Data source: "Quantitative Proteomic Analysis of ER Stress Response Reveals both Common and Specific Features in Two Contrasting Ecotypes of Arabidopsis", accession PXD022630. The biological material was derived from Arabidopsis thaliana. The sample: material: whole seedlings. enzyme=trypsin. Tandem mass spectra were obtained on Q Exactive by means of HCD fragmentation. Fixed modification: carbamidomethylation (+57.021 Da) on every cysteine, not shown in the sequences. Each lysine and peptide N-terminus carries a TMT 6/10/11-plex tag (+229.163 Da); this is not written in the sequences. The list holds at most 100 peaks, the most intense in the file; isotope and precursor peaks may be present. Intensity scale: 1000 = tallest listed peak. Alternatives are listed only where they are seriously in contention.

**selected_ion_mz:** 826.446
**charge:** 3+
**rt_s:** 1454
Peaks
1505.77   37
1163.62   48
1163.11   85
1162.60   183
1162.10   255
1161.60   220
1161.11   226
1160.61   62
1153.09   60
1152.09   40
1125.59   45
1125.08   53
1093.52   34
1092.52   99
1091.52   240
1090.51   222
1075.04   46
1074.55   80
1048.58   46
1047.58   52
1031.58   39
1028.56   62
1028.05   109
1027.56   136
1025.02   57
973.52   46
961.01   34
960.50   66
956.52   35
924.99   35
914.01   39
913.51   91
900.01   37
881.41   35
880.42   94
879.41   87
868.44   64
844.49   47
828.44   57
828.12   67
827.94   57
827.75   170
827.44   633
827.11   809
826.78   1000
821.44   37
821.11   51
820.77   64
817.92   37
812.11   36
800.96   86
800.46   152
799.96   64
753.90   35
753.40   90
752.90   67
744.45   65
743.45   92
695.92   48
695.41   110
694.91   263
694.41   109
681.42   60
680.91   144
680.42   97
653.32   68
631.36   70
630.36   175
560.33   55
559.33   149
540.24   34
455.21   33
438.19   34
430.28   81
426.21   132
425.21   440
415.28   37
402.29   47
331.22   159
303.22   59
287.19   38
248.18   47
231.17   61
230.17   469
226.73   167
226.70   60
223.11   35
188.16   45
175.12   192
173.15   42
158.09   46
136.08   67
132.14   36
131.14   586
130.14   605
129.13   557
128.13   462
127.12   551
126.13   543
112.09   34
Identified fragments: 175.12 -> y1 +R | 425.21 -> y3 +SY | 540.24 -> y4 +D | 653.32 -> y5 +I | 879.41 -> y7 +PE | 1090.51 -> y9 +PN | 752.90 -> y11++ +GK | 331.22 -> b1 +T | 430.28 -> b2 +V | 559.33 -> b3 +E | 630.36 -> b4 +A | 743.45 -> b5 +L | 844.49 -> b6 +T | 973.52 -> b7 +E | 694.41 -> b9++ +GK | 799.96 -> b11++ +PN | 1152.09 -> b17++ | 158.09 -> y1-NH3 | 303.22 -> a1 | 402.29 -> a2 | 820.77 -> precursor-NH3+++ | 438.19 -> internal PNPE | 455.21 -> internal PEID | 112.09 -> imm R-NH3 | 136.08 -> imm Y | 230.17 -> intact tag | 126.13 -> tag reporter | 127.12 -> tag reporter | 128.13 -> tag reporter | 129.13 -> tag reporter | 130.14 -> tag reporter | 131.14 -> tag reporter | 132.14 -> tag reporter 13C | 231.17 -> intact tag 13C | 426.21 -> y3 13C | 560.33 -> b3 13C | 631.36 -> b4 13C | 744.45 -> b5 13C | 753.40 -> y11++ 13C | 753.90 -> y11++ 13C2 | 821.11 -> precursor-NH3+++ 13C | 821.44 -> precursor-NH3+++ 13C2 | 880.42 -> y7 13C | 881.41 -> y7 13C2 | 1091.52 -> y9 13C | 1092.52 -> y9 13C2 | 1093.52 -> y9 13C3
Peptide: TVEALTEGKPNPEIDSYR
Posterior probability: 0.99
Theoretical neutral mass: 2476.3215 Da
Order not shown by the fragments: G8-K9, P10-N11, P12-E13, S16-Y17